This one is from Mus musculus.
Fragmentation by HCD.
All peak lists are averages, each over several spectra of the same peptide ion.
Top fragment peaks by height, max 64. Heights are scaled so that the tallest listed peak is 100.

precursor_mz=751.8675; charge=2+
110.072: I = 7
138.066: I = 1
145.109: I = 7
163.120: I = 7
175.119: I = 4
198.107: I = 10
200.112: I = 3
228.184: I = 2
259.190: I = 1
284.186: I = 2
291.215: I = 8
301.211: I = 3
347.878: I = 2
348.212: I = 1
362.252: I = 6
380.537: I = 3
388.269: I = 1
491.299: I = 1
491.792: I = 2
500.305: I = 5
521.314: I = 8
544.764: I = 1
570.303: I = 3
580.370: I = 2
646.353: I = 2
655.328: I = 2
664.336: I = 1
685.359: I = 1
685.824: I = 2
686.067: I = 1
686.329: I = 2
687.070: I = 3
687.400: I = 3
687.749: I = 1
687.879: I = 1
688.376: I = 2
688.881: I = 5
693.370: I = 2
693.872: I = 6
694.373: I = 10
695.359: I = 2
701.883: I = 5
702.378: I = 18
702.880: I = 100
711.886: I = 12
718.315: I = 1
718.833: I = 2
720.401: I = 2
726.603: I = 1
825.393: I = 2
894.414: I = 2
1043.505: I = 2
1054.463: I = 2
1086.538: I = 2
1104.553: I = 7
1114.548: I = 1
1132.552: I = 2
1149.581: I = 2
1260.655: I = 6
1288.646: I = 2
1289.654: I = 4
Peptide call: [iTRAQ4plex]-RPLS[Phospho]SSC[Carbamidomethyl]EAK[iTRAQ4plex]
Confidence: 85%
Alternative assignments: [iTRAQ4plex]-RPLSS[Phospho]SC[Carbamidomethyl]EAK[iTRAQ4plex] (prob. 5%); [iTRAQ4plex]-RPLSSS[Phospho]C[Carbamidomethyl]EAK[iTRAQ4plex] (prob. 5%)
Elemental formula: C53[13C]6H104N17[15N]2O22PS | Monoisotopic mass: 1501.7204 Da | Residues whose order the peaks leave open: P2-S4, S5-C7
Interpreted peaks, assuming the first: 291.22 = y(1) | 362.25 = y(2) | 491.30 = y(3) | 825.39 = y(6) | 301.21 = b(1) | 894.41 = y(7)-H3PO4 | 1104.55 = y(9)-H3PO4 | 580.37 = b(4)-H3PO4 | 1043.51 = b(8)-H3PO4 | 1114.55 = b(9)-H3PO4 | 702.88 = parent-H3PO4++ | 145.11 = cleaved tag